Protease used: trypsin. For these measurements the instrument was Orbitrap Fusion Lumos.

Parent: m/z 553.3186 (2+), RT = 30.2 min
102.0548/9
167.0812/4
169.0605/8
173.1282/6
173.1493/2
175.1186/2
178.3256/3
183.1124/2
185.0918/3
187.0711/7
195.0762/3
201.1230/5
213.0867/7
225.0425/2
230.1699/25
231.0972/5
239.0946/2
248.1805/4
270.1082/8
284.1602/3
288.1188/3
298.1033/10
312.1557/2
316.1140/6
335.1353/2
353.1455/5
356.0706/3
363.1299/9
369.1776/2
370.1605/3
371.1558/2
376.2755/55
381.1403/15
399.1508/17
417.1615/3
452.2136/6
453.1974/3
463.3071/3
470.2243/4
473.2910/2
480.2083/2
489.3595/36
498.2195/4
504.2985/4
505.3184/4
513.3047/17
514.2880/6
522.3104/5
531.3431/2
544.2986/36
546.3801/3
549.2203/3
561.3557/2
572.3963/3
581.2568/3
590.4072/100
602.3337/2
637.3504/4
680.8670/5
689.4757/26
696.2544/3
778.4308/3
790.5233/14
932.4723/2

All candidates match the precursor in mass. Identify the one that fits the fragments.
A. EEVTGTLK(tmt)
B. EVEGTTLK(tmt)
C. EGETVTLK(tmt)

The answer is C.

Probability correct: 0.99
Labelled peaks:
m/z 102.0548: a1+
m/z 169.0605: b2-H2O+
m/z 173.1282: internal TV-CO
m/z 183.1124: internal TV-H2O
m/z 187.0711: b2+
m/z 201.1230: internal TV
m/z 213.0867: internal ET-H2O
m/z 230.1699: cleaved tag
m/z 231.0972: internal ET
m/z 288.1188: a3+
m/z 298.1033: b3-H2O+
m/z 316.1140: b3+
m/z 376.2755: y1+
m/z 399.1508: b4-H2O+
m/z 417.1615: b4+
m/z 489.3595: y2+
m/z 498.2195: b5-H2O+
m/z 572.3963: y3-H2O+
m/z 590.4072: y3+
m/z 689.4757: y4+
m/z 790.5233: y5+